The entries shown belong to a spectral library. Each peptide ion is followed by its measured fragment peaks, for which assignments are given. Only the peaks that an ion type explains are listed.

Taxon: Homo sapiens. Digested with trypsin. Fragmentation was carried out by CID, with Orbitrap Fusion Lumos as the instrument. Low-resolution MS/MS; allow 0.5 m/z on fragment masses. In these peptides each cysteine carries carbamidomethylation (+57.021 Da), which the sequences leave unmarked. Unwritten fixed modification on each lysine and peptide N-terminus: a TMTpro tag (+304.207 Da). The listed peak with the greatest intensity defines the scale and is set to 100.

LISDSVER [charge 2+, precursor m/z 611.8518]
490.33  100 [y4]
733.44  93 [b4]
603.05  77 [precursor-H2O^2+]
805.42  61 [y7]
418.44  59 [b1]
590.41  29 [a3]
1048.69  25 [b7]
531.54  18 [b2]
403.37  14 [y3]
919.49  10 [b6]
802.41  8 [b5-H2O]
390.55  7 [a1]
806.37  6 [y7 13C]
ID confidence: confident

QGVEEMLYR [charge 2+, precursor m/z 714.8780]
706.07  100 [precursor-H2O^2+]
847.36  56 [b5]
582.38  40 [y4]
996.41  36 [y8]
978.47  29 [b6]
451.44  21 [y3]
589.24  18 [b3]
1254.46  13 [b8]
718.47  12 [b4]
ID confidence: confident

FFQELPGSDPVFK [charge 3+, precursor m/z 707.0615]
969.65  100 [b5]
575.95  84 [y8^2+]
794.40  42 [y4]
397.80  40 [y4^2+]
598.40  34 [y2]
1325.70  22 [b9]
451.39  18 [y1]
663.39  17 [b9^2+]
566.93  12 [y8-H2O^2+]
1150.80  12 [y8]
485.32  11 [b5^2+]
856.37  11 [b4]
605.93  8 [b8^2+]
909.48  7 [y5]
553.26  7 [b7-H2O^2+]
795.47  7 [y4 13C]
1326.71  5 [b9 13C]
654.36  5 [b9-H2O^2+]
632.56  4 [y9^2+]
697.43  4 [y3]
1210.56  4 [b8]
562.56  3 [b7^2+]
857.40  1 [b4 13C]
1211.59  1 [b8 13C]
ID confidence: confident

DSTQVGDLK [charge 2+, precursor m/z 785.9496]
564.42  100 [y2]
1007.46  97 [b7]
777.11  85 [precursor-H2O^2+]
736.39  62 [y4 or b4]
835.51  53 [y5]
451.45  30 [y1]
1120.66  30 [b8]
1151.69  28 [y8]
420.30  27 [b1]
1008.47  15 [b7 13C]
565.29  10 [y2 13C]
679.37  10 [y3]
576.46  9 [y8^2+]
892.48  8 [b6]
1152.71  8 [y8 13C]
608.23  7 [b3]
1064.55  6 [y7]
507.35  6 [b2]
452.35  4 [y1 13C]
836.61  4 [y5 13C]
661.48  4 [y3-H2O]
946.55  3 [y6-NH3]
1121.74  3 [b8 13C]
ID confidence: confident

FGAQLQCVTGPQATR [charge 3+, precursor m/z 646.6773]
559.52  100 [y10^2+]
629.31  80 [y6]
555.60  72 [b7^2+]
675.14  59 [b10-H2O^2+]
655.73  50 [b9^2+]
873.62  47 [b14-H2O^2+]
572.41  45 [y5]
730.33  44 [y7]
605.01  44 [b8^2+]
640.85  35 [precursor-H2O^3+]
630.43  22 [y6 13C]
731.36  19 [y7 13C]
949.50  17 [b6]
882.62  16 [b14^2+]
831.92  16 [b13^2+]
708.39  15 [b4]
829.41  15 [y8]
989.56  15 [y9]
475.34  15 [y4]
495.36  15 [y9^2+]
821.38  12 [b5]
276.27  10 [y2]
611.29  10 [y6-H2O]
950.62  9 [b6 13C]
573.42  8 [y5 13C]
830.48  8 [y8 13C]
580.33  8 [b3]
822.37  8 [b5 13C]
709.36  7 [b4 13C]
796.86  6 [b12^2+]
ID confidence: confident

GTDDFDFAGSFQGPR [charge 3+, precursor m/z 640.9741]
587.39  100 [b8^2+]
748.35  66 [y7]
551.71  60 [b7^2+]
723.87  44 [b11-H2O^2+]
615.77  35 [b9^2+]
329.30  34 [y3]
955.41  31 [b6]
659.31  29 [b10^2+]
825.51  21 [b13^2+]
457.23  21 [y4]
604.32  21 [y5]
819.43  19 [y8]
691.30  15 [y6]
550.40  13 [a3]
749.40  10 [y7 13C]
796.81  10 [b12^2+]
483.97  9 [y9^2+]
478.32  9 [b6^2+]
732.93  9 [b11^2+]
787.93  9 [b12-H2O^2+]
650.44  8 [b10-H2O^2+]
1102.49  7 [b7]
578.25  7 [b3]
410.32  7 [y8^2+]
693.29  6 [b4]
272.29  5 [y2]
1173.60  5 [b8]
605.23  5 [y5 13C]
ID confidence: confident